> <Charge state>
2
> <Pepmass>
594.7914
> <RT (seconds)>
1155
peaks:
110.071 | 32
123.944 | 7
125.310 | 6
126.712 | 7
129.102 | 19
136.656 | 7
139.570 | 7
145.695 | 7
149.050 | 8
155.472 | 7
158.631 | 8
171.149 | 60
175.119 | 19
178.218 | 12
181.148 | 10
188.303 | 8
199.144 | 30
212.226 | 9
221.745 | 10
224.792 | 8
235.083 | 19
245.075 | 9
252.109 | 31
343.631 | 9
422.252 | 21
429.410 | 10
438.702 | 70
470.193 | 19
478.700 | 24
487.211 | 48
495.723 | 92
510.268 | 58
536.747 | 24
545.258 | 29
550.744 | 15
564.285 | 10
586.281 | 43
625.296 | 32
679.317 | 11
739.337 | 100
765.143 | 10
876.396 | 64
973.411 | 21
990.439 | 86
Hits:
  VVNHNDFTSR - very strong
Molecular formula: C50H77N17O17 | Explained intensity: 76% | Bonds covered: 7 of 9 | Species: Flavobacterium johnsoniae | Observed mass: 1187.568 Da
What each peak is: y6 at 739.337; y8^2 at 495.723; y8 at 990.439; y7^2 at 438.702; y7 at 876.396; a2 at 171.149; y4 at 510.268; y8-17^2 at 487.211; p-17^2 at 586.281; y5 at 625.296; imm H at 110.071; NH internal at 252.109; b2 at 199.144; y9^2 at 545.258; y9-17^2 at 536.747; y8-17 at 973.411; y1 at 175.119; b6 at 679.317; b5 at 564.285

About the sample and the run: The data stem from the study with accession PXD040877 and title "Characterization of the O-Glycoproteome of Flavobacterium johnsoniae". Sample source (organism): Flavobacterium johnsoniae UW101. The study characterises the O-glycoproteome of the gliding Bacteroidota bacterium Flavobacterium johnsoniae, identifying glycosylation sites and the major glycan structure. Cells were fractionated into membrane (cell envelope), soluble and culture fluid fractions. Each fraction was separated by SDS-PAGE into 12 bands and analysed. Conditions of this sample: strain: UW101; extract: SDS-PAGE gel bands, trypsin digest. Digestion: trypsin. The instrument was Orbitrap Fusion Lumos.